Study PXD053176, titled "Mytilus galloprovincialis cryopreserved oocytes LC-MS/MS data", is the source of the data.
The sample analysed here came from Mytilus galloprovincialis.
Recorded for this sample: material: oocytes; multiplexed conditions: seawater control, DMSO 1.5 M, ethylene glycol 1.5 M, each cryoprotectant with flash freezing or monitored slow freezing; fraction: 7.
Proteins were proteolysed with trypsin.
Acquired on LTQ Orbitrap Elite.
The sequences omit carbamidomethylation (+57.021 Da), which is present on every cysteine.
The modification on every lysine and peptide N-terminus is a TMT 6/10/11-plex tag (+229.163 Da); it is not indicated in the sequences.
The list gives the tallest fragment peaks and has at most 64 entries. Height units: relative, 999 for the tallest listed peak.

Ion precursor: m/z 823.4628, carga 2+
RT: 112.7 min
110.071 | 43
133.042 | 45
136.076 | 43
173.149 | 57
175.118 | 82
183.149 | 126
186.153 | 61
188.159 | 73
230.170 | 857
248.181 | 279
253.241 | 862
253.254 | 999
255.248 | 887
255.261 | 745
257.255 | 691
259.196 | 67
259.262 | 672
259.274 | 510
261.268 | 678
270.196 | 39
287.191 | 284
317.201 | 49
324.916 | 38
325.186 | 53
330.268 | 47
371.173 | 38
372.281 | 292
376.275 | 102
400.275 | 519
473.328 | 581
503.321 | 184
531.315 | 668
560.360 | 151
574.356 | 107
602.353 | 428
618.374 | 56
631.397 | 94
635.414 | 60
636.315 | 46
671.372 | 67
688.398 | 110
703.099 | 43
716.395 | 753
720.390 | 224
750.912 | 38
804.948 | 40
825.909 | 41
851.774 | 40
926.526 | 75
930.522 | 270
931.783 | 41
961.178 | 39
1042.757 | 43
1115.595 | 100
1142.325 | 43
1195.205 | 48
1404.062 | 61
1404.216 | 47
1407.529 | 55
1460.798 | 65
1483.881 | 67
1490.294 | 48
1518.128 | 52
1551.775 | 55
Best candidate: GLMANPICSPK
Confidence: 0.98
Formula: C66[13C]8H126N16[15N]2O19S2 | Precursor error: +0.8 ppm | Intensity explained: 41% | Measured neutral mass: 1644.911 Da | Stretches of unproven order: P6-I7
Explained peaks: 376.275 (y1), 473.328 (y2), 560.360 (y3), 720.390 (y4), 930.522 (y6), 287.191 (b1), 400.275 (b2), 531.315 (b3), 602.353 (b4), 716.395 (b5), 926.526 (b7), 259.196 (a1), 372.281 (a2), 503.321 (a3), 574.356 (a4), 688.398 (a5), 325.186 (NPI internal), 371.173 (PIC internal), 133.042 (imm C(cam)), 230.170 (whole tag)